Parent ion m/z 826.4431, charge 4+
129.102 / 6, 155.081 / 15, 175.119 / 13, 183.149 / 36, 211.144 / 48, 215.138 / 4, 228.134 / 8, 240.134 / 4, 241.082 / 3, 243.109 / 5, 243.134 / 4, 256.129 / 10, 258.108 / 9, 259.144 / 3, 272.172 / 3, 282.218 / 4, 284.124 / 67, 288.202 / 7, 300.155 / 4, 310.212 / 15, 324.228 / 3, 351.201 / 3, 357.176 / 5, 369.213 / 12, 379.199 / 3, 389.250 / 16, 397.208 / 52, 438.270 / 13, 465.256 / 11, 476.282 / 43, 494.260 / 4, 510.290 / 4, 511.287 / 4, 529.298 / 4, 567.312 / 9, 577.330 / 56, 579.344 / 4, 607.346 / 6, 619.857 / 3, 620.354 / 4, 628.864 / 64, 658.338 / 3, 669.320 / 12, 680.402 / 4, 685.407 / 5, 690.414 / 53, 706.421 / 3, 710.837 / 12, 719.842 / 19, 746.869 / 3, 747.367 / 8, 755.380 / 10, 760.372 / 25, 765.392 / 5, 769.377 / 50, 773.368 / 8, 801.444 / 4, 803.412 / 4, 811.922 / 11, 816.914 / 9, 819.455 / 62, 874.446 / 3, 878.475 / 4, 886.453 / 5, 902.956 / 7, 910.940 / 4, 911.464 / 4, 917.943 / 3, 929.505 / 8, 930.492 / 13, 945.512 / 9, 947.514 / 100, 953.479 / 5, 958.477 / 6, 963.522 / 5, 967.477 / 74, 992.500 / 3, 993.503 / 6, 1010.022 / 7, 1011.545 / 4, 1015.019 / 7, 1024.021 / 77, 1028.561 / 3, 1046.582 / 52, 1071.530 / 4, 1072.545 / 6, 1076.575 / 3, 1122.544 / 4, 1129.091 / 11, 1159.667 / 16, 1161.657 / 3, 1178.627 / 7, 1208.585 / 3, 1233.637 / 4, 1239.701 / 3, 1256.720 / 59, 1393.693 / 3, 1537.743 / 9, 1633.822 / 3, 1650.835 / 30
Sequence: KEATVEDLGQHETVIPGELPLVQELTSTLR
Match confidence: confident
Mods: none
Elemental formula: C144H240N38O50
Monoisotopic mass: 3301.7406 Da
Mass error: +0.8 ppm
Share of listed intensity explained: 88%
Species: Homo sapiens
Order not shown by the fragments: K1-V5, G9-Q10
Explained peaks: 175.119 -> y1, 288.202 -> y2, 389.250 -> y3, 476.282 -> y4, 577.330 -> y5, 690.414 -> y6, 819.455 -> y7, 947.514 -> y8, 1046.582 -> y9, 1159.667 -> y10, 1256.720 -> y11, 628.864 -> y11 2+, 685.407 -> y12 2+, 529.298 -> b5, 658.338 -> b6, 773.368 -> b7, 886.453 -> b8, 1071.530 -> b10, 1208.585 -> b11, 669.320 -> b12 2+, 719.842 -> b13 2+, 1537.743 -> b14, 769.377 -> b14 2+, 1650.835 -> b15, 874.446 -> b16 2+, 902.956 -> b17 2+, 967.477 -> b18 2+, 1024.021 -> b19 2+, 1072.545 -> b20 2+, 1129.091 -> b21 2+, 1178.627 -> b22 2+, 801.444 -> y7-H2O, 929.505 -> y8-H2O, 930.492 -> y8-NH3, 465.256 -> y8-H2O 2+, 1239.701 -> y11-NH3, 619.857 -> y11-H2O 2+, 620.354 -> y11-NH3 2+, 240.134 -> b2-H2O, 511.287 -> b5-H2O, 710.837 -> b13-H2O 2+, 760.372 -> b14-H2O 2+, 816.914 -> b15-H2O 2+, 958.477 -> b18-H2O 2+, 1015.019 -> b19-H2O 2+, 1233.637 -> b23-H2O 2+, 155.081 -> int PG, 183.149 -> int IP-CO, 211.144 -> int IP, 215.138 -> int LT, 228.134 -> int VQ, 243.134 -> int EL, 258.108 -> int QE, 284.124 -> int PGE, 300.155 -> int GEL, 310.212 -> int VIP, 324.228 -> int LPL, 357.176 -> int VQE, 397.208 -> int IPGE, 438.270 -> int PLVQ, 494.260 -> int PGELP, 567.312 -> int PLVQE, 607.346 -> int PGELPL, 680.402 -> int PLVQEL

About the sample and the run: The sample was obtained from Homo sapiens. These are HCD spectra.